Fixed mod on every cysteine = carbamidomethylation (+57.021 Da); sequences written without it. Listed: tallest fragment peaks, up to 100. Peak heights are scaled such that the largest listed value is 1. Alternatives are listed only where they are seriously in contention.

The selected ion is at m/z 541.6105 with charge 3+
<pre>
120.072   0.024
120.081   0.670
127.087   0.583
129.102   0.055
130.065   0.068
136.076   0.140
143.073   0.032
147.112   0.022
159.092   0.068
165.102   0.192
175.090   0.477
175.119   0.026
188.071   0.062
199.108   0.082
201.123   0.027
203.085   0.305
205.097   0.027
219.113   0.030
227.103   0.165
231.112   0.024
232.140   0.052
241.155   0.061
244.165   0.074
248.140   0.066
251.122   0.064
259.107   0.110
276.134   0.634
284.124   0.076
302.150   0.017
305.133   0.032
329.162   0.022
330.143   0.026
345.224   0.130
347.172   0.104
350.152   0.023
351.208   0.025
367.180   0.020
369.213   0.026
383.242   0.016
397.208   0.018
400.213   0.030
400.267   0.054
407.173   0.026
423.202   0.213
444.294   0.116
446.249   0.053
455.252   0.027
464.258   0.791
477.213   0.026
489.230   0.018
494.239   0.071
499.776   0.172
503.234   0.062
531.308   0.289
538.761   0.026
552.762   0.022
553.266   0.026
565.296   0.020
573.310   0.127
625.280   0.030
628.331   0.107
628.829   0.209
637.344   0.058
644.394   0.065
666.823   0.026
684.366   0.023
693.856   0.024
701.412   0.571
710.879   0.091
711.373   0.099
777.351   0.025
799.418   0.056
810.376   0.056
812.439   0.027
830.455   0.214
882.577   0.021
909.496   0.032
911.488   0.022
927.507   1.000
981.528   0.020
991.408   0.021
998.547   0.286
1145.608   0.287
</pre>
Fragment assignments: 147.112 = y1 +K | 244.165 = y2 +P | 400.267 = y3 +R | 531.308 = y4 +M | 644.394 = y5 +I | 701.412 = y6 +G | 351.208 = y6(2+) | 830.455 = y7 +E | 927.507 = y8 +P | 464.258 = y8(2+) | 998.547 = y9 +A | 499.776 = y9(2+) | 1145.608 = y10 +F | 573.310 = y10(2+) | 637.344 = y11(2+) +Q | 710.879 = y12(2+) +F | 203.085 = b2 +AM | 350.152 = b3 +F | 625.280 = b5 +QF | 129.102 = y1-H2O | 383.242 = y3-NH3 | 812.439 = y7-H2O | 909.496 = y8-H2O | 455.252 = y8-H2O(2+) | 628.331 = y11-H2O(2+) | 628.829 = y11-NH3(2+) | 175.090 = a2 | 199.108 = internal PE-CO | 219.113 = internal FA | 227.103 = internal PE | 248.140 = internal FQ-CO | 276.134 = internal FQ | 284.124 = internal PEG | 347.172 = internal QFA | 397.208 = internal PEGI | 407.173 = internal MFQ | 423.202 = internal FQF | 494.239 = internal FQFA | 120.081 = immonium F
Best hit: AMFQFAPEGIMRPK (prob. 99%)
Modified residues: none; Chemical formula: C74H115N19O18S2; Error: -0.8 ppm; Intensity explained: 74%; Cleavages seen: 12 of 13; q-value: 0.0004; Precursor neutral mass: 1621.810 Da; Residues whose order the peaks leave open: A1-M2

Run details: The peptides come from proteins digested with trypsin. Setup: Q Exactive, HCD.